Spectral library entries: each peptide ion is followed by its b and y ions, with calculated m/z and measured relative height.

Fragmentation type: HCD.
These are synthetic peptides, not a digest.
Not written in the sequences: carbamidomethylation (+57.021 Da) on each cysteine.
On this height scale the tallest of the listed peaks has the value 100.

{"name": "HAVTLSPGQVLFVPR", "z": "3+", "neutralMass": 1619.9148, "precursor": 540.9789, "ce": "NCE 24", "Mz": [175.119, 209.103, 272.172, 308.172, 316.200, 353.698, 371.240, 382.208, 409.219, 446.238, 495.772, 506.801, 518.309, 522.303, 550.317, 552.314, 609.336, 631.393, 723.909, 730.461, 763.410, 891.468, 915.541, 990.537], "height": [7, 6, 14, 4, 9, 3, 24, 12, 6, 17, 37, 32, 86, 19, 4, 7, 70, 100, 3, 34, 9, 44, 9, 22], "ann": ["y1+", "b2+", "y2+", "b3+", "y5++", "b7++", "y3+", "b8++", "b4+", "b9++", "b10++", "y9++", "y4+", "b5+", "y10++", "b11++", "b6+", "y5+", "b14++", "y6+", "b8+", "b9+", "y8+", "b10+"]}

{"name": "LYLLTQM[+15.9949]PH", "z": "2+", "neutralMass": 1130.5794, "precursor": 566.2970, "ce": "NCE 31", "Mz": [156.077, 253.130, 277.155, 315.139, 371.681, 390.239, 400.165, 528.224, 629.271, 742.355, 855.439, 1018.503], "height": [19, 52, 100, 2, 3, 27, 12, 8, 52, 41, 44, 5], "ann": ["y1+", "y2+", "b2+", "y5++", "y6++", "b3+", "y3+", "y4+", "y5+", "y6+", "y7+", "y8+"]}

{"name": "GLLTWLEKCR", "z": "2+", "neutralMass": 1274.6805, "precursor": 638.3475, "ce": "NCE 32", "Mz": [171.113, 175.119, 284.197, 335.150, 353.189, 385.245, 446.229, 463.245, 496.753, 553.295, 571.324, 592.287, 609.837, 684.408, 705.371, 813.451, 891.451, 992.498, 1101.576, 1105.582], "height": [33, 12, 33, 15, 4, 28, 37, 31, 73, 68, 6, 64, 7, 2, 100, 2, 98, 99, 1, 23], "ann": ["b2+", "y1+", "b3+", "y2+", "y5++", "b4+", "y6++", "y3+", "y7++", "y8++", "b5+", "y4+", "y9++", "b6+", "y5+", "b7+", "y6+", "y7+", "b9+", "y8+"]}

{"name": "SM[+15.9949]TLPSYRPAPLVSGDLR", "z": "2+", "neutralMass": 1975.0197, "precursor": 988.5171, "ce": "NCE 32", "Mz": [175.119, 235.075, 288.203, 336.122, 449.206, 547.283, 672.375, 764.418, 820.960, 856.489, 871.483, 952.456, 1024.579, 1120.546, 1527.828, 1688.831], "height": [11, 4, 100, 6, 2, 2, 2, 4, 7, 3, 3, 2, 14, 1, 2, 14], "ann": ["y1+", "b2+", "y2+", "b3+", "b4+", "y5+", "y12++", "y14++", "y15++", "y8+", "y16++", "b8+", "y10+", "b10+", "y14+", "b16+"]}

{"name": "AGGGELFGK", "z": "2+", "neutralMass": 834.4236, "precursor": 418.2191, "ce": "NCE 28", "Mz": [129.066, 147.113, 186.087, 204.134, 325.679, 351.203, 354.190, 382.701, 464.287, 593.329, 650.351, 707.372, 764.394], "height": [46, 18, 8, 28, 3, 32, 6, 8, 25, 12, 25, 77, 100], "ann": ["b2+", "y1+", "b3+", "y2+", "y6++", "y3+", "y7++", "y8++", "y4+", "y5+", "y6+", "y7+", "y8+"]}

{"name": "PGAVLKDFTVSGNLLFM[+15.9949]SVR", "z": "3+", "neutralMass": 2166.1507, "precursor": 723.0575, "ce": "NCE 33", "Mz": [155.081, 175.119, 226.119, 274.187, 325.187, 328.165, 361.219, 414.734, 438.271, 465.258, 508.255, 566.366, 586.819, 643.841, 655.323, 681.393, 700.383, 768.407, 865.451, 881.491, 929.509, 971.527, 995.534, 1028.578, 1035.556, 1052.556, 1115.609, 1139.588, 1172.631, 1286.674], "height": [17, 21, 43, 4, 39, 4, 19, 3, 34, 3, 27, 8, 4, 25, 100, 9, 15, 79, 4, 22, 24, 5, 12, 22, 11, 17, 3, 32, 4, 14], "ann": ["b2+", "y1+", "b3+", "y2+", "b4+", "y5++", "y3+", "b8++", "b5+", "b9++", "y4+", "b6+", "b12++", "b13++", "y5+", "b7+", "b14++", "y6+", "y15++", "y7+", "b9+", "y17++", "y8+", "b10+", "y19++", "y9+", "b11+", "y10+", "b12+", "b13+"]}

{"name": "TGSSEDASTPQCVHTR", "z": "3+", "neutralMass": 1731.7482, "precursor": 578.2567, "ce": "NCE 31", "Mz": [159.076, 175.119, 207.116, 246.108, 276.167, 333.140, 336.666, 400.695, 413.226, 449.222, 462.183, 499.745, 512.294, 543.261, 577.210, 578.780, 636.294, 672.325, 700.815, 744.331, 779.826, 787.847, 800.383, 816.358, 897.436, 998.484, 1085.516, 1156.553], "height": [46, 9, 2, 18, 13, 2, 3, 2, 24, 100, 5, 25, 12, 28, 6, 77, 31, 31, 20, 28, 4, 21, 11, 15, 93, 12, 11, 3], "ann": ["b2+", "y1+", "y3++", "b3+", "y2+", "b4+", "y5++", "y6++", "y3+", "y7++", "b5+", "y8++", "y4+", "y9++", "b6+", "y10++", "y11++", "y5+", "y12++", "y13++", "b15++", "y14++", "y6+", "y15++", "y7+", "y8+", "y9+", "y10+"]}

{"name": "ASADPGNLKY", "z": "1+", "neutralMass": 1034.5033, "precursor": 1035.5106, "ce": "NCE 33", "Mz": [159.076, 310.176, 345.140, 423.260, 442.193, 499.215, 537.303, 594.325, 613.258, 691.377, 726.342, 806.404, 854.437, 877.441], "height": [3, 14, 8, 5, 1, 3, 4, 3, 15, 100, 19, 3, 1, 1], "ann": ["b2+", "y2+", "b4+", "y3+", "b5+", "b6+", "y4+", "y5+", "b7+", "y6+", "b8+", "y7+", "b9+", "y8+"]}